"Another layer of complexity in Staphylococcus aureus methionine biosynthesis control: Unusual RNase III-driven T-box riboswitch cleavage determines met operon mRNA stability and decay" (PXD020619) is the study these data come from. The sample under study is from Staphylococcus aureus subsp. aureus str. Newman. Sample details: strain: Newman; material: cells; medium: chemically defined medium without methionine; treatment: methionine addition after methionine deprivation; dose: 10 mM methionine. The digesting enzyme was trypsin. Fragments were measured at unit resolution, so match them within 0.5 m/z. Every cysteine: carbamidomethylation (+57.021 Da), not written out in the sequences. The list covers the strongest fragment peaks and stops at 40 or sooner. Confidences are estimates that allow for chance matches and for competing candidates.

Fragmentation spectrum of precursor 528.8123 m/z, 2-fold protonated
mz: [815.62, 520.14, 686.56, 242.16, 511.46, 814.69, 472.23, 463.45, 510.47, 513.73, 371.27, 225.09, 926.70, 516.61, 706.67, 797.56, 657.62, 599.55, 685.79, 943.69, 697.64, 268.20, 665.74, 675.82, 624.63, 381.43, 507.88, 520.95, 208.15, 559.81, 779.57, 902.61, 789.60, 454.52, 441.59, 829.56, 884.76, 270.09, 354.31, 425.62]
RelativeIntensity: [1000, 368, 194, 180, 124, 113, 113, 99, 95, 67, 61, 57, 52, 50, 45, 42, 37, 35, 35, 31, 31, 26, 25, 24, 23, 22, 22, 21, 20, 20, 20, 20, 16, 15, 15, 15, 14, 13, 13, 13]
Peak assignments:
- 268.20: y2 +LK(+8)
- 381.43: y3 +L
- 599.55: y5 +AF
- 686.56: y6 +S
- 815.62: y7 +E
- 943.69: y8 +Q
- 472.23: y8^2+
- 242.16: b2 +LQ
- 371.27: b3 +E
- 789.60: b7
- 902.61: b8 +L
- 510.47: y4-H2O
- 797.56: y7-H2O
- 926.70: y8-NH3
- 463.45: y8-H2O^2+
- 225.09: b2-NH3
- 354.31: b3-NH3
- 511.46: y4-NH3 or b5-H2O
- 520.14: parent-H2O^2+
Rank 1: LQESAFLLK(+8) (confidence 99%)
Modified residues: a heavy SILAC label on K9
Chemical formula: C43[13C]6H81N9[15N]2O14
Theoretical neutral mass: 1055.6106 Da
Intensity explained: 80%
Bond coverage: 7 of 8
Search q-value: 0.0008
Order not shown by the fragments: A5-F6